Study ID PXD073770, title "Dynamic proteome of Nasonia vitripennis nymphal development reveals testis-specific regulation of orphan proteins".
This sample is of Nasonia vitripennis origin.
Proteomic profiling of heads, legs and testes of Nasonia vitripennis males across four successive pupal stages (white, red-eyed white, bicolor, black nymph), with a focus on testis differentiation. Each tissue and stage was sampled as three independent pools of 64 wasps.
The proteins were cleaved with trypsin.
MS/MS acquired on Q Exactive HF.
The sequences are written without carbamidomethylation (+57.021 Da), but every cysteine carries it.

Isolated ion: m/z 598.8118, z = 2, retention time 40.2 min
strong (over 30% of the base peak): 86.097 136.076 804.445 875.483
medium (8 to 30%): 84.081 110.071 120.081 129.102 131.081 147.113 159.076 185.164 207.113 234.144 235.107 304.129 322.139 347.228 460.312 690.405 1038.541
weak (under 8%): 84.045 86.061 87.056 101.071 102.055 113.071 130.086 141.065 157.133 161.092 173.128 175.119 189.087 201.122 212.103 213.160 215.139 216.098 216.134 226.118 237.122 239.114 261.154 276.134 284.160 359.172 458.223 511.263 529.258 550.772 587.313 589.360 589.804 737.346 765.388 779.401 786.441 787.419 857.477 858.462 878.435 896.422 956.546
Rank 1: GTYANTELLSK
Confidence: 0.99
Mods: none
Theoretical neutral mass: 1195.6085 Da
Share of listed intensity explained: 78%
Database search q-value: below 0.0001
Neutral mass: 1195.609 Da
Residues the ladder does not order: G1-T2
Ions assigned: [(136.076, "Y immonium"), (86.097, "L/I immonium"), (875.483, "y8"), (804.445, "y7"), (129.102, "y1-H2O"), (304.129, "b3-H2O"), (234.144, "y2"), (84.081, "K-NH3 immonium"), (147.113, "y1"), (207.113, "int(YA-CO)"), (131.081, "a2"), (159.076, "b2"), (690.405, "y6"), (347.228, "y3"), (235.107, "int(YA)"), (1038.541, "y9"), (322.139, "b3"), (460.312, "y4"), (787.419, "y7-NH3"), (589.360, "y5"), (130.086, "y1-NH3"), (201.122, "int(LS)"), (173.128, "int(LS-CO)"), (858.462, "y8-NH3"), (458.223, "int(NTEL)"), (511.263, "y9-NH3++"), (786.441, "y7-H2O"), (141.065, "b2-H2O"), (102.055, "E immonium"), (216.098, "int(NT)"), (84.045, "E-H2O immonium"), (216.134, "y2-H2O"), (857.477, "y8-H2O"), (589.804, "precursor-H2O++"), (87.056, "N immonium")]